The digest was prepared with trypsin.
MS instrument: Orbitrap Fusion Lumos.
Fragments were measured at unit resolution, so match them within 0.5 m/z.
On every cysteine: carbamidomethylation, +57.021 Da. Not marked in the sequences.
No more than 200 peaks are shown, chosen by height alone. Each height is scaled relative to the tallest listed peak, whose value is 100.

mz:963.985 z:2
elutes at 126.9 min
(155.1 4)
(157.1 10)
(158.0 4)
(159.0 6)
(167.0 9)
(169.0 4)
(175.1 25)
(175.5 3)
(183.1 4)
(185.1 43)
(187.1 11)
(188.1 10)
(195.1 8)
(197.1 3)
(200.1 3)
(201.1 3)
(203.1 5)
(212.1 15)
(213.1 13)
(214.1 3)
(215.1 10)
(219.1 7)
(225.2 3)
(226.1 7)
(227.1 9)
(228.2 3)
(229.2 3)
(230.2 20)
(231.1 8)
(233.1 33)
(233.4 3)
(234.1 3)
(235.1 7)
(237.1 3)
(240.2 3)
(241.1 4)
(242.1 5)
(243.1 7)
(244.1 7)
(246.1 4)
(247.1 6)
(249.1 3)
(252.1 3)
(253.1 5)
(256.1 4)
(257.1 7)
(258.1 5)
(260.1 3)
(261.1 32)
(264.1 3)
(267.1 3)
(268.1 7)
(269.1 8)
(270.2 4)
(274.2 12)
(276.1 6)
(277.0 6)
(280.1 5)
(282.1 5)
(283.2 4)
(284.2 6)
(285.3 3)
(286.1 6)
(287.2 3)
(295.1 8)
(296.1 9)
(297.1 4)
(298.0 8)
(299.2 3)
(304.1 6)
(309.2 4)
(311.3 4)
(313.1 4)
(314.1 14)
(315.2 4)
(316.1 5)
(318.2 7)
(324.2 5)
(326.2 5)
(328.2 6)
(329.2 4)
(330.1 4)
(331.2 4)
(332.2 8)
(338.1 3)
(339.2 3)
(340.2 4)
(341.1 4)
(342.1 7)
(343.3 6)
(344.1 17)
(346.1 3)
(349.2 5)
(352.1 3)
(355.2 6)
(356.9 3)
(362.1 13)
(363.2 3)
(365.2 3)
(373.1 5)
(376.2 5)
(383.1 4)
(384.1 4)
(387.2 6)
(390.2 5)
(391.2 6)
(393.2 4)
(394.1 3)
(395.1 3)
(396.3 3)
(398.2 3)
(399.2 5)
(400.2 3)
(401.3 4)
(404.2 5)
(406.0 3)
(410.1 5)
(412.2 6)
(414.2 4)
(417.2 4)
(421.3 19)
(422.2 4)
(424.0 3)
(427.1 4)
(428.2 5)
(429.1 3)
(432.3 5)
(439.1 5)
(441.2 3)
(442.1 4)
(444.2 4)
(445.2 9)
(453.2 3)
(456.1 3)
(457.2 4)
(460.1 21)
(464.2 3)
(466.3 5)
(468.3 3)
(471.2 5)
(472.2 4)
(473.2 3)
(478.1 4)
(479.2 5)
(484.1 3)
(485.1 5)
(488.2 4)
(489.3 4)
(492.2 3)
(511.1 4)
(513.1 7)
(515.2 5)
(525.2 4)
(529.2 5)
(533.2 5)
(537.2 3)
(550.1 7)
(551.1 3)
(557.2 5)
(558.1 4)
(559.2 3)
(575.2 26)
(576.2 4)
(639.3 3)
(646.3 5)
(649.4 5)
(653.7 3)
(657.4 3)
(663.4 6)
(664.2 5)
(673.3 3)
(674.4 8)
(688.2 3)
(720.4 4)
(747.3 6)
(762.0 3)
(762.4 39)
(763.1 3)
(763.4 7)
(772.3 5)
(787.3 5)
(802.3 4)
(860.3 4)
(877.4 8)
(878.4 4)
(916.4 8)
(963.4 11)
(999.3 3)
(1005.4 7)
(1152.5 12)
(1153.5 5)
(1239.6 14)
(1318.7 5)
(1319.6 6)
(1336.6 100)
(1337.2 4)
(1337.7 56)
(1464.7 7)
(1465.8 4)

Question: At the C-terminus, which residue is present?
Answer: Arginine, i.e. R.

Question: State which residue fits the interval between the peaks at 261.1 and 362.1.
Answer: Gap 101.0: threonine (T), residue mass 101.0.

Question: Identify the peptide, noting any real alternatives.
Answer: METTKPSFQDVLEFVR
Conf.: secure, 99%

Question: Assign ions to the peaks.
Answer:
y1-H2O: 157.1
y1: 175.1
a2: 233.1
b2-H2O: 243.1
b2: 261.1
y2: 274.2
b3-H2O: 344.1
b3: 362.1
b3 isotope: 363.2
y3: 421.3
y3 isotope: 422.2
b4-H2O: 445.2
y5: 663.4
a7: 747.3
y6: 762.4
y7: 877.4
y7 isotope: 878.4
y9: 1152.5
y9 isotope: 1153.5
y10: 1239.6
y11-H2O: 1318.7
y11-NH3: 1319.6
y11: 1336.6

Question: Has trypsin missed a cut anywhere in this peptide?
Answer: Zero.

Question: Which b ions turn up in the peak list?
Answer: b2 and b3.

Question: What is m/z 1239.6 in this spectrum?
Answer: The ion y10 accounts for m/z 1239.6: the last 10 residues (SFQDVLEFVR), charge 1+.